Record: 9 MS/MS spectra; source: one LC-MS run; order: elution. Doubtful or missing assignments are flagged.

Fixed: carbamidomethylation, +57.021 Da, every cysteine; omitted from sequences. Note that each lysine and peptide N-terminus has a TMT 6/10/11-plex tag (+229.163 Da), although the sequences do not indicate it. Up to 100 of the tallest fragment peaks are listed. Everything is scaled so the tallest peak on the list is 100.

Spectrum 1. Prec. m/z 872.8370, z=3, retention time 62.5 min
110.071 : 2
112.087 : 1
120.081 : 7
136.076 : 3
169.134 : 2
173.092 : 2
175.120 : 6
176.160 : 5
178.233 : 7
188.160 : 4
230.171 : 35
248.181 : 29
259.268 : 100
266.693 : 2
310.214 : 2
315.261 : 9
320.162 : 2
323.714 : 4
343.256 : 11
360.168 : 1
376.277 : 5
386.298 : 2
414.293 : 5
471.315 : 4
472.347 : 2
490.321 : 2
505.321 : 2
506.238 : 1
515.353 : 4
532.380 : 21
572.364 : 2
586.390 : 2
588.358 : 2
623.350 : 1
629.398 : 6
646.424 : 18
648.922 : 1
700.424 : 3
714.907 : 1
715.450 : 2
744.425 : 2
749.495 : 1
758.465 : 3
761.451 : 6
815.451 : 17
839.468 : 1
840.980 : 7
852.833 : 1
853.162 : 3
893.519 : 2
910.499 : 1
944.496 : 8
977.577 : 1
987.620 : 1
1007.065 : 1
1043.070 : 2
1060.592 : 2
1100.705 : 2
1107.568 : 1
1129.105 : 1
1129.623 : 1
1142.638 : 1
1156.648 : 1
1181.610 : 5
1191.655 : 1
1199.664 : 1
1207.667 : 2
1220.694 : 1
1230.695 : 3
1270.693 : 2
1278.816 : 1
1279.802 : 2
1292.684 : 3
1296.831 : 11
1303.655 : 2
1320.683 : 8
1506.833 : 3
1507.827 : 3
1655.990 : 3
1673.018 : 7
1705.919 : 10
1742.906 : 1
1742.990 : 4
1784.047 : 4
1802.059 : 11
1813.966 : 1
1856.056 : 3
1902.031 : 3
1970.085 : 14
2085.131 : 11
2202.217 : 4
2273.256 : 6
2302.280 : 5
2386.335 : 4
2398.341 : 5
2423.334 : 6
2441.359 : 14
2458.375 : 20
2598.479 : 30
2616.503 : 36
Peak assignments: y(1) 175.120, y(2) 532.380, y(2)++ 266.693, y(3) 646.424, y(3)++ 323.714, y(4) 761.451, y(6) 987.620, y(7) 1100.705, y(9) 1296.831, y(9)++ 648.922, y(12) 1673.018, y(13) 1802.059, b(1) 343.256, b(2) 414.293, b(3) 471.315, b(4) 572.364, b(5) 700.424, b(6) 815.451, b(7) 944.496, b(8) 1107.568, b(10) 1320.683, b(15) 1856.056, b(17) 2085.131, b(17)++ 1043.070, y(2)-NH3 515.353, y(3)-NH3 629.398, y(4)-NH3 744.425, y(9)-NH3 1279.802, y(12)-NH3 1655.990, y(13)-H2O 1784.047, b(10)-NH3 1303.655, a(1) 315.261, a(2) 386.298, a(10) 1292.684, parent 2616.503, internal-PVL 310.214, internal-EYGR 506.238, imm R-NH3 112.087, imm Y 136.076, tag ion 230.171
Match: LAGTQDEYGRPVLLLN[Deamidated]NKR
How sure: highly likely
Monoisotopic mass: 2615.4801 Da
Error: +3.5 ppm
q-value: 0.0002
Precursor neutral mass: 2615.489 Da

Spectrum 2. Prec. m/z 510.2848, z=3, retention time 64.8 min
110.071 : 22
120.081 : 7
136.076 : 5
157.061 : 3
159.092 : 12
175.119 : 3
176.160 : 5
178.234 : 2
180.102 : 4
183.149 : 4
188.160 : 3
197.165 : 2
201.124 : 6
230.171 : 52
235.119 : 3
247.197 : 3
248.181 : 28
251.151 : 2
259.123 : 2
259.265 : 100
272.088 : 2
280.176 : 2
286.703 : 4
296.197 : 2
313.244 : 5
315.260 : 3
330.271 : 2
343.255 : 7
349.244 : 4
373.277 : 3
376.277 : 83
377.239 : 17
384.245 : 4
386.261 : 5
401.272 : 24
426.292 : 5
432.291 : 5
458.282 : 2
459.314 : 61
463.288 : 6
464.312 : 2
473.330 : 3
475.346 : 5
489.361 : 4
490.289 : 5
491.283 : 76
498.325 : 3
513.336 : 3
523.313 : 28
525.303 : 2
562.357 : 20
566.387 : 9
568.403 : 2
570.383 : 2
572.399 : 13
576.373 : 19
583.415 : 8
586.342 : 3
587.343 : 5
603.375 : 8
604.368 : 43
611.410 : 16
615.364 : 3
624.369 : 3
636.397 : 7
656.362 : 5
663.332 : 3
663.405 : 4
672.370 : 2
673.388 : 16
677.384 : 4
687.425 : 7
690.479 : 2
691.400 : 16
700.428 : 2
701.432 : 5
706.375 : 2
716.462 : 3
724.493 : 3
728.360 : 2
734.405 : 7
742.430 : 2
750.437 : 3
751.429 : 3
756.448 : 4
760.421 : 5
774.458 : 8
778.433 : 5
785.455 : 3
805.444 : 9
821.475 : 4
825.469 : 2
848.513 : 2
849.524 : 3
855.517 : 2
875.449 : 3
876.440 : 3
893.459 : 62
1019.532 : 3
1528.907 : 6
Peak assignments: y(1) 376.277, y(2) 523.313, y(3) 636.397, y(4) 751.429, b(1) 377.239, b(2) 491.283, b(3) 604.368, b(4) 691.400, b(5) 778.433, b(6) 893.459, y(2)-CH4SO 459.314, y(3)-CH4SO 572.399, y(4)-CH4SO 687.425, y(4)-NH3 734.405, y(5)-CH4SO 774.458, b(3)-NH3 587.343, b(4)-H2O 673.388, b(5)-H2O 760.421, b(6)-H2O 875.449, b(6)-NH3 876.440, a(1) 349.244, a(2) 463.288, a(3) 576.373, a(4) 663.405, a(5) 750.437, internal-LS 201.124, imm F 120.081, tag ion 230.171
Match: FNLSSDLM[Oxidation]K
How sure: almost certain
Monoisotopic mass: 1527.8373 Da
Error: -3.1 ppm
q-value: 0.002
Precursor neutral mass: 1527.833 Da
Termini: one end was not made by the enzyme

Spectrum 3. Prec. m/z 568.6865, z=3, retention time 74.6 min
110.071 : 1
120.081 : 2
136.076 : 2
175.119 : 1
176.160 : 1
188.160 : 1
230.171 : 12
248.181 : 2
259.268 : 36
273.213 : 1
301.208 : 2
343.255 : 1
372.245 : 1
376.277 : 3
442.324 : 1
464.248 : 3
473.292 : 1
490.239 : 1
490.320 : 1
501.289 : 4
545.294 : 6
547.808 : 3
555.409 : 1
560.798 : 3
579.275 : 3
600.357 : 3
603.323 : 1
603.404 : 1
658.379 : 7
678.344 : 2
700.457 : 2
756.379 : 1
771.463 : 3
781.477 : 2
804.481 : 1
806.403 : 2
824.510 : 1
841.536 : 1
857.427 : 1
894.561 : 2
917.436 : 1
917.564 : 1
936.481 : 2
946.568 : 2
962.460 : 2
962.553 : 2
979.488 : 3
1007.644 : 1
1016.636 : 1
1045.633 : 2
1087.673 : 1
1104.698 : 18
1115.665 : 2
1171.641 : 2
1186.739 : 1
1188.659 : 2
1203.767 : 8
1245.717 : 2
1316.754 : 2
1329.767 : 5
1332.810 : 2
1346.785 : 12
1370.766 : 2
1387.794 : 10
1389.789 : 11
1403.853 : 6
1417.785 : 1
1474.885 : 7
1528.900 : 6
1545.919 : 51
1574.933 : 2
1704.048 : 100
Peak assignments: -
Match: none found
Precursor neutral mass: 1703.038 Da

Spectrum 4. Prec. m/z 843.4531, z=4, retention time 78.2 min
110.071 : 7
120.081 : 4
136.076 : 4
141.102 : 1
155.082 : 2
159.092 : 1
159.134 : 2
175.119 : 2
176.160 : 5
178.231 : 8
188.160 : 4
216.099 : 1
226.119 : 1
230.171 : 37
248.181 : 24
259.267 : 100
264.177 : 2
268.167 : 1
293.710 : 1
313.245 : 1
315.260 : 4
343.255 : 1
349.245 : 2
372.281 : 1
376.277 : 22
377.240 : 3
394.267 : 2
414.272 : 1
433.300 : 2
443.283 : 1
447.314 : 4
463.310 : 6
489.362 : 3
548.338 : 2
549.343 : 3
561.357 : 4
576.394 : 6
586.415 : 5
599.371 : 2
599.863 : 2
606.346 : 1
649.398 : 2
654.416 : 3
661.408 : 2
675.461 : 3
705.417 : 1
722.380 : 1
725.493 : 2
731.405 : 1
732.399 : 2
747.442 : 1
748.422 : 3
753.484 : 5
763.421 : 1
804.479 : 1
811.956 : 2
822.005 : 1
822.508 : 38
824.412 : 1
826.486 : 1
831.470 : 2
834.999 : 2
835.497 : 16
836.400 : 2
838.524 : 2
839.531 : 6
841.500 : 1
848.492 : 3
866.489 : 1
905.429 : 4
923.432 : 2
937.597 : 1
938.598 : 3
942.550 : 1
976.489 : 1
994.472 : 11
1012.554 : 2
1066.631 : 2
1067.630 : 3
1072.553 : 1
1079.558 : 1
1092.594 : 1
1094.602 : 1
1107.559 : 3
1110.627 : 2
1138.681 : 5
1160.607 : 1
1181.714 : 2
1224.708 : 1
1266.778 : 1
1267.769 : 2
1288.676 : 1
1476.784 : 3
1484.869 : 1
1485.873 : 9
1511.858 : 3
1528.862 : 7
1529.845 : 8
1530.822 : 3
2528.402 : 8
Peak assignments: y(1) 376.277, y(2) 489.362, y(3) 586.415, y(3)++ 293.710, b(2) 443.283, b(3) 606.346, b(5) 836.400, b(6) 923.432, b(7) 994.472, b(8) 1107.559, y(6)-NH3 841.500, y(7)-NH3 942.550, y(10)-H2O 1267.769, b(6)-H2O 905.429, b(16)-NH3++ 976.489, a(8) 1079.558, imm H 110.071, imm Y 136.076, imm W 159.092, tag ion 230.171
Match: NVYDDSAIIVPAGTWHN[Deamidated]VINTGNTPLK selected as M+2
How sure: less likely
Other contenders: NVYDDSAIIVPAGTWHNVIN[Deamidated]TGNTPLK selected as M+2 [less likely]; NVYDDSAIIVPAGTWHNVINTGN[Deamidated]TPLK selected as M+2 [less likely]
Precursor neutral mass: 3369.783 Da (M+2 peak)

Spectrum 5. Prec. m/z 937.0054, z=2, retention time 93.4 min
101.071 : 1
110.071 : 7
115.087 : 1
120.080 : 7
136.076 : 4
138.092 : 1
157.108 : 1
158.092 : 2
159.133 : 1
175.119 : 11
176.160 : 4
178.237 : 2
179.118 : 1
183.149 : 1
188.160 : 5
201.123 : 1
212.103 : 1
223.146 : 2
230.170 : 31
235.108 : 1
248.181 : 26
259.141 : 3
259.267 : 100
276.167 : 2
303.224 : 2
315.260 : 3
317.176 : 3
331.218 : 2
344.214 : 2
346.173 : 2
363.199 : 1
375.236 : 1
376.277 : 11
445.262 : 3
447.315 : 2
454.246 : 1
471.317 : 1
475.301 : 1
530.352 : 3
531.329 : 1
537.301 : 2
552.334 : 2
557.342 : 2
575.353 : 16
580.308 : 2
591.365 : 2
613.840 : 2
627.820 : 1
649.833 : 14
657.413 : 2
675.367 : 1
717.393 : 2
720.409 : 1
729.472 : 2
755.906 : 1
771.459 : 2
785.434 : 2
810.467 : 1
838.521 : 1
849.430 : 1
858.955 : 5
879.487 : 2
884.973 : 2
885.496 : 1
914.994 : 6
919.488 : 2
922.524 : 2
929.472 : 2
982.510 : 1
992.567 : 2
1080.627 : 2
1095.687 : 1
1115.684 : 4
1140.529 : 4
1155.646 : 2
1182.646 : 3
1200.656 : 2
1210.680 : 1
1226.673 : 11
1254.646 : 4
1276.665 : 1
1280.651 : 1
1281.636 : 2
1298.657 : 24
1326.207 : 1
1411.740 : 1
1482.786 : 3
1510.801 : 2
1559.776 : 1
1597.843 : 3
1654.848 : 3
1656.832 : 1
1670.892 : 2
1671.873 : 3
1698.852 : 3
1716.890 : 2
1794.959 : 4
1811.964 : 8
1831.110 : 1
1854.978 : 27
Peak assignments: y(1) 175.119, y(2) 276.167, y(3) 363.199, y(5) 575.353, b(1) 331.218, b(2) 445.262, b(4) 657.413, b(5) 771.459, b(6) 885.496, b(9) 1298.657, b(10) 1411.740, b(11) 1510.801, b(12) 1597.843, y(1)-H2O 157.108, y(1)-NH3 158.092, y(2)-NH3 259.141, y(3)-NH3 346.173, y(5)-H2O 557.342, b(9)-H2O 1280.651, b(9)-NH3 1281.636, a(1) 303.224, a(3) 530.352, imm Y 136.076, tag ion 230.170
Match: TNLVNNIYDLVSTR, carrying a sodium ion in place of a proton (+21.982 Da) at an undetermined site
How sure: highly likely
Precursor neutral mass: 1871.996 Da

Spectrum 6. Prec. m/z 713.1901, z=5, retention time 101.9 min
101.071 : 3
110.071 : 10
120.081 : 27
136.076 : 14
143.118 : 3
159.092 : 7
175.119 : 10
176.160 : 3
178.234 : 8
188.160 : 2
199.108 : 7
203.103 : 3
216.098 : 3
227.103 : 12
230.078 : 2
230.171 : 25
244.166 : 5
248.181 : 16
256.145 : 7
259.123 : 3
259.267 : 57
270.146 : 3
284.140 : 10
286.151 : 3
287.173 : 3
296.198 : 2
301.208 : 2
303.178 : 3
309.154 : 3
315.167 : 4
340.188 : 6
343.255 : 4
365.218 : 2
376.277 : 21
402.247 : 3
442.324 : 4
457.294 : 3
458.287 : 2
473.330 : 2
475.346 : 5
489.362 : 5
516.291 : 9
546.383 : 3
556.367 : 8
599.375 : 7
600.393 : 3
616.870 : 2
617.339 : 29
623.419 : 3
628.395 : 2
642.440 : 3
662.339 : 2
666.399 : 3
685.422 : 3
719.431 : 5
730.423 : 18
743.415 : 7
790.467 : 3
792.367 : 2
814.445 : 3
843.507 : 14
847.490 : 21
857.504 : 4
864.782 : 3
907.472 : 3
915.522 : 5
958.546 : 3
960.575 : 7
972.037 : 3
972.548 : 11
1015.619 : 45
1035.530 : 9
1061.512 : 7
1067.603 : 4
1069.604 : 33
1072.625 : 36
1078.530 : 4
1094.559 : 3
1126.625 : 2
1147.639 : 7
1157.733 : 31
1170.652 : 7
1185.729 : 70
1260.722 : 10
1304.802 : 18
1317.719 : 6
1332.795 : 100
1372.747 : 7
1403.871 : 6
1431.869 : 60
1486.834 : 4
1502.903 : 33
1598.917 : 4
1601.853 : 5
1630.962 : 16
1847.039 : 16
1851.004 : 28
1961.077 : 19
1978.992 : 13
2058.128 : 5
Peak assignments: y(1) 175.119, y(2) 303.178, y(3) 402.247, y(4) 516.291, y(5) 617.339, y(6) 730.423, y(7) 843.507, y(8) 972.548, y(9) 1069.604, y(10) 1170.652, y(11) 1317.719, b(1) 301.208, b(5) 1015.619, b(7) 1185.729, b(8) 1332.795, b(9) 1431.869, b(10) 1502.903, b(11) 1630.962, b(13) 1847.039, b(14) 1961.077, b(15) 2058.128, y(2)-NH3 286.151, b(12)-H2O++ 857.504, b(14)-H2O++ 972.037, a(7) 1157.733, a(8) 1304.802, a(9) 1403.871, internal-TP 199.108, internal-TN 216.098, internal-PE 227.103, internal-DN 230.078, internal-PW-CO 256.145, internal-PW 284.140, internal-TNV 315.167, internal-PEL 340.188, internal-LKE 600.393, imm Q 101.071, imm F 120.081, imm W 159.092, tag ion 230.171
Match: ALKEDGIFVAQTDNPWFTPELITNVQR selected as M+1
How sure: almost certain
Monoisotopic mass: 3559.9081 Da
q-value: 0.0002
Precursor neutral mass: 3560.914 Da (M+1 peak)

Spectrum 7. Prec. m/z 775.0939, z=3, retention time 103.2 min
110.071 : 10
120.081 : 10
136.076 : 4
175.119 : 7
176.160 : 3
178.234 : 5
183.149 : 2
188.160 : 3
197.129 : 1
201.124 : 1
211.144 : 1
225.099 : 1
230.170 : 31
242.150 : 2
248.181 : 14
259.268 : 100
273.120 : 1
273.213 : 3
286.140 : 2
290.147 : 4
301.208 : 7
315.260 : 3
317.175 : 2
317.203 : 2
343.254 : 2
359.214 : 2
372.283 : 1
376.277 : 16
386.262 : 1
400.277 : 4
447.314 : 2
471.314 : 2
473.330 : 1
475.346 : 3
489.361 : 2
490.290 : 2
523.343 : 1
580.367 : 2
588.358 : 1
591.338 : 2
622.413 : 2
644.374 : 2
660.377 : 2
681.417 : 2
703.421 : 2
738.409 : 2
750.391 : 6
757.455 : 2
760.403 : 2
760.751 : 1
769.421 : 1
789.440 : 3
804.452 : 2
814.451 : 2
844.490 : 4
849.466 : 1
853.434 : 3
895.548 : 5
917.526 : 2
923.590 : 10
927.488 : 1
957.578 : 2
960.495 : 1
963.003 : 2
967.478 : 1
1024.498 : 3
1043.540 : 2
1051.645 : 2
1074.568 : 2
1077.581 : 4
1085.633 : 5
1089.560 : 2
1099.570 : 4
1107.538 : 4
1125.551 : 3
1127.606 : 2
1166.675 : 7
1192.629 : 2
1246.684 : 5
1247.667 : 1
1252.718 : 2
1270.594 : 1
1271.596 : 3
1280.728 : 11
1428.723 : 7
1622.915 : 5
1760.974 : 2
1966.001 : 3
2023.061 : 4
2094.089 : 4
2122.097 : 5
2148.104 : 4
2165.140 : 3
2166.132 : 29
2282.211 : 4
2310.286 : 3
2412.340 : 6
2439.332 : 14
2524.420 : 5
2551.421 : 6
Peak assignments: y(1) 175.119, y(2) 290.147, y(5) 644.374, y(6) 757.455, y(7) 844.490, y(8) 957.578, y(10) 1085.633, b(1) 343.254, b(2) 490.290, b(3) 591.338, b(4) 738.409, b(5) 853.434, b(7) 967.478, b(8) 1024.498, b(9) 1125.551, y(2)-NH3 273.120, b(5)-CH4SO 789.440, b(8)-CH4SO 960.495, b(9)-H2O 1107.538, a(1) 315.260, parent-NH3+++ 769.421, imm F 120.081, tag ion 230.170
Match: IM[Oxidation]TFDGGGTLGALSLQLLN[Deamidated]R
How sure: highly likely
Monoisotopic mass: 2322.2456 Da
Error: +6.1 ppm
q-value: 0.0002
Precursor neutral mass: 2322.260 Da

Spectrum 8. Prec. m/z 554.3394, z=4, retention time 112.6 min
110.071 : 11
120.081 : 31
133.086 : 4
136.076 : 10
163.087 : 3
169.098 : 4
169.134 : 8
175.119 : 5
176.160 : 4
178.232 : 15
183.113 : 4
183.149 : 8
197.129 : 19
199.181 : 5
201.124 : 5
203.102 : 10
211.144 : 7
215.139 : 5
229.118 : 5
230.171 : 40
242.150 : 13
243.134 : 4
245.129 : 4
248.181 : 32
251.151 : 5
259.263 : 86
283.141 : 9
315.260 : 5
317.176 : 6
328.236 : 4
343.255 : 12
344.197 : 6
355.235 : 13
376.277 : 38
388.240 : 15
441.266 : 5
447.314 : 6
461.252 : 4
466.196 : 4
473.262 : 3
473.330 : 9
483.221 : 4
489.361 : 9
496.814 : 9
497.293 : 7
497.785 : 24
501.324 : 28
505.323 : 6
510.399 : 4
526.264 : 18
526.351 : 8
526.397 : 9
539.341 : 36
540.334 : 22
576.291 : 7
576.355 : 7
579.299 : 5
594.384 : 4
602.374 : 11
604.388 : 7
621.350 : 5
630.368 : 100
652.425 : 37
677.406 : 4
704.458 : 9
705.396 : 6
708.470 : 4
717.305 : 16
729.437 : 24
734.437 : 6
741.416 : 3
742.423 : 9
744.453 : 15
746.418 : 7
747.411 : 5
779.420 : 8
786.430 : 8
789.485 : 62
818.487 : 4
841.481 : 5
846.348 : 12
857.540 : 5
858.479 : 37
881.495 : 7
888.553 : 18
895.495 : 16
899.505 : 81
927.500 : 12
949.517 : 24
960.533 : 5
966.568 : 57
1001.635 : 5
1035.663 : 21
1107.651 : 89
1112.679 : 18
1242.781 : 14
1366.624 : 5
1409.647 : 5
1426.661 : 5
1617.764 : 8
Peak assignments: y(1) 376.277, y(2) 539.341, y(3) 652.425, y(4) 789.485, y(5) 888.553, y(6) 1001.635, y(8) 1242.781, b(2) 388.240, b(3) 501.324, b(4) 630.368, b(5) 729.437, b(6) 858.479, y(7)-NH3 1112.679, a(3) 473.330, a(4) 602.374, internal-IIQ 355.235, imm H 110.071, imm Y 136.076, tag ion 230.171
Match: GTLEVEIIQLVHLYK selected as M+1
How sure: almost certain
Monoisotopic mass: 2212.3237 Da
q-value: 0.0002
Precursor neutral mass: 2213.328 Da (M+1 peak)

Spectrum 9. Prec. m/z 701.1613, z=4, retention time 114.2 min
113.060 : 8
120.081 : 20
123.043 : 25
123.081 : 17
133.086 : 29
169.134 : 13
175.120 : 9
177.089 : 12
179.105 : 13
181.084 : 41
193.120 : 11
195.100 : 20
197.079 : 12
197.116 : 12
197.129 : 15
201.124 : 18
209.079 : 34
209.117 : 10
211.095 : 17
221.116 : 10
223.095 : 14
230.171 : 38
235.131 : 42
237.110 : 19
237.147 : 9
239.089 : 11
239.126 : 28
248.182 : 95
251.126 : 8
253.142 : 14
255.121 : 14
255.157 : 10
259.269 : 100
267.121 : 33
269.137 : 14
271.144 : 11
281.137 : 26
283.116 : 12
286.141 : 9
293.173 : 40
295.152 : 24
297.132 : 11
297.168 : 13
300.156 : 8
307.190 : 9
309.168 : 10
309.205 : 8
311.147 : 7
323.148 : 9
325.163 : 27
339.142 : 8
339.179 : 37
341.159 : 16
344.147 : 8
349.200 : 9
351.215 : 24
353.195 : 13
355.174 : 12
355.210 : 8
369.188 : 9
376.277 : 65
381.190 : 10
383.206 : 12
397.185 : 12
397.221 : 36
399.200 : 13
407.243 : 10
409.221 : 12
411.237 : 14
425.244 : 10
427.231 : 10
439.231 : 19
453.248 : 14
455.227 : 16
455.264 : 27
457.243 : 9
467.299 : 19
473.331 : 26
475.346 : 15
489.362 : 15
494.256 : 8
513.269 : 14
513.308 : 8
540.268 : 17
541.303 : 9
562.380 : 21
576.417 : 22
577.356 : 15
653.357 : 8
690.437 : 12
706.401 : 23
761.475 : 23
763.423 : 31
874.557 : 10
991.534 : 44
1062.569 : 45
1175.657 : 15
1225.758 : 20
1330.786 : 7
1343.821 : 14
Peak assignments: y(1) 376.277, y(2) 475.346, y(3) 562.380, y(4) 690.437, y(5) 761.475, y(6) 874.557, y(10) 1330.786, b(3) 577.356, b(4) 706.401, b(5) 763.423, b(7) 991.534, b(8) 1062.569, b(9) 1175.657, imm F 120.081, tag ion 230.171
Match: FSIEGLDALVPVLDDIIAQSVK selected as M+1
How sure: almost certain
Monoisotopic mass: 2799.6039 Da
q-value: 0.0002
Precursor neutral mass: 2800.616 Da (M+1 peak)

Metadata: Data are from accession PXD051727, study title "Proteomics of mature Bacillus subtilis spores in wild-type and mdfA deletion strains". Sample organism: Bacillus subtilis PY79. The sample: strain: PY79; material: mature spores; extract: high pH reversed-phase peptide fraction; fraction: 6. The digesting enzyme was trypsin. Instrument: Orbitrap Fusion.